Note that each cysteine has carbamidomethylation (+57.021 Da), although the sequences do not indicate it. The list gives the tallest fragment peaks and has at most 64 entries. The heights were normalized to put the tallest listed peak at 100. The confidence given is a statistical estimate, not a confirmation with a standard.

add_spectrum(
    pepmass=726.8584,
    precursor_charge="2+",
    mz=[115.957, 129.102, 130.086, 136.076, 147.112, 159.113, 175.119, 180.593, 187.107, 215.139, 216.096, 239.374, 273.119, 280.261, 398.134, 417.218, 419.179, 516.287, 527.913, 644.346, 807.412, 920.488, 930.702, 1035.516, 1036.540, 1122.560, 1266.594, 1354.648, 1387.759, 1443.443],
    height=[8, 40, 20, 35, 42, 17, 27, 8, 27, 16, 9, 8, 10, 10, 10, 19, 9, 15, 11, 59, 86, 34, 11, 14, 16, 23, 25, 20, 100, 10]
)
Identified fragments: 175.119 -> y1 +R, 417.218 -> y3 +NQ, 516.287 -> y4 +V, 644.346 -> y5 +Q, 807.412 -> y6 +Y, 920.488 -> y7 +L, 1035.516 -> y8 +D, 1122.560 -> y9 +S, 1266.594 -> y11 +GS, 187.107 -> b2 +VS, 159.113 -> a2, 136.076 -> imm(Y)
Interpretation: VSGSSDLYQVNQR
Confidence: 0.99
Close rivals: none
Elemental formula: C60H97N19O23
Bonds covered: 9 of 12
Order not shown by the fragments: V1-S2, G3-S4, N11-Q12

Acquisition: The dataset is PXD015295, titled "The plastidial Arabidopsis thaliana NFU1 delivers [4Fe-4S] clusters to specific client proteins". Organism(s): Arabidopsis thaliana. The sample: material: seedlings; time: 14 days; extract: anti-GFP co-immunoprecipitate. The protein sample was treated with trypsin for digestion. The instrument used was Q Exactive. Where isotope peaks gave a fragment's charge, it was converted to its singly charged m/z.